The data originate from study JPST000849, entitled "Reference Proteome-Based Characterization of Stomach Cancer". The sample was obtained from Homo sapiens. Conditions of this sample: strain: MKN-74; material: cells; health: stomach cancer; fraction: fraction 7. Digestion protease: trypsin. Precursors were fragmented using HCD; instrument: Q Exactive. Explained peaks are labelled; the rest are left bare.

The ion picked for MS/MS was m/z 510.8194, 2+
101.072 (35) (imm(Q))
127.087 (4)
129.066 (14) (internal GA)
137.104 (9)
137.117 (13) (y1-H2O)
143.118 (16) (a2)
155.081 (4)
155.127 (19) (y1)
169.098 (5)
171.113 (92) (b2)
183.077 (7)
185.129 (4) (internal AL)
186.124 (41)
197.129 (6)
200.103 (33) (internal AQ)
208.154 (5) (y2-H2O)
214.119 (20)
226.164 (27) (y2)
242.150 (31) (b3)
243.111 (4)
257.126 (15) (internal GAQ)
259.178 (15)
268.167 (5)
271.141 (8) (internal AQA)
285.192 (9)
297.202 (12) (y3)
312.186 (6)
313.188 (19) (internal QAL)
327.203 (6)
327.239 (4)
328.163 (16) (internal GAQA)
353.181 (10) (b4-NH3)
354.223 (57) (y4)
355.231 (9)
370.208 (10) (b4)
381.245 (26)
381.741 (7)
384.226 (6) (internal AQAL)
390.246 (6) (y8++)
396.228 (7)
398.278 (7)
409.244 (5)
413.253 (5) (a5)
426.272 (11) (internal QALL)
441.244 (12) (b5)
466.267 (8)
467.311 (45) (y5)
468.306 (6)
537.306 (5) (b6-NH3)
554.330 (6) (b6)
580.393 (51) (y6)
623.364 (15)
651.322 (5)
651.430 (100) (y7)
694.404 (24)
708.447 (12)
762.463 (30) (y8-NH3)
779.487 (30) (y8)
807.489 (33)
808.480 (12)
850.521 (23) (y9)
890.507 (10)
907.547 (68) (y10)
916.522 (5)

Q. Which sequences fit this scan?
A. LGAQALLGAAK[+8.0142] [0.99]

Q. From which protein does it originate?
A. Pyrroline-5-carboxylate reductase 1, mitochondrial (PYCR1, P32322), residues 205 to 215 (not unique: other genes encoding it, 1).